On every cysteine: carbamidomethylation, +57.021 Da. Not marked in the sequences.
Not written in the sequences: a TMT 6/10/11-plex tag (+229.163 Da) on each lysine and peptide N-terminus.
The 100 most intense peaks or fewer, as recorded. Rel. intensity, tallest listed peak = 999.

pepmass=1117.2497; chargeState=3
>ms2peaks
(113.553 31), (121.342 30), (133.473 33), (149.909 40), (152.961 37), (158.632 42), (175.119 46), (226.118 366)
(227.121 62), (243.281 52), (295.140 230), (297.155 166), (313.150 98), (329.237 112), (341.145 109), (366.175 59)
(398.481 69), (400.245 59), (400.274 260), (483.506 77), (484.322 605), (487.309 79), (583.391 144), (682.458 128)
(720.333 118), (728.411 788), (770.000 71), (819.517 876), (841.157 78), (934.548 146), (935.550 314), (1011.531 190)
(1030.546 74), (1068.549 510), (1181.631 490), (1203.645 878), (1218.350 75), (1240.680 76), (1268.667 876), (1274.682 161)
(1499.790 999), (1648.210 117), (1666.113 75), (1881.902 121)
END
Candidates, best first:
  VASGPSPGEGISPQSAQAPQAPGDN[Deamidated]HVVPVLR - 99%
Mods: deamidation on N25 | Elemental formula: C142[13C]4H234N41[15N]O48 | Monoisotopic mass: 3348.7265 Da | Cleavages seen: 17 of 31 | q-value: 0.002 | From protein: Major vault protein (MVP, Q14764) | Location: 862-893 | Organism: Homo sapiens | Measured neutral mass: 3348.727 Da | Residues the ladder does not order: G4-S6, P7-E9, P13-A18, P19-Q20, P22-D24, P29-L31
Explained peaks: 1499.790 (y14); 1203.645 (y11); 819.517 (y7); 1268.667 (b12); 728.411 (b6); 484.322 (y4); 1068.549 (b10); 1181.631 (b11); 226.118 (int(PQ)); 400.274 (b2); 295.140 (int(SPQ-H2O)); 1011.531 (b9); 297.155 (int(QAP)); 1274.682 (y12); 934.548 (y8); 583.391 (y5); 682.458 (y6); 329.237 (b1); 341.145 (int(PGEG)); 313.150 (int(SPQ)); 487.309 (b3); 227.121 (int(PQ) isotope); 175.119 (y1)

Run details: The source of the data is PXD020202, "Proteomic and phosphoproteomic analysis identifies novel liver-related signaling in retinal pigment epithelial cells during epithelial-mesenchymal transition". The analysed material came from Homo sapiens. The proteins had been digested by trypsin. The peptides were measured on Q Exactive. Processing: isotope clusters collapsed and converted to charge 1; other peaks left as measured.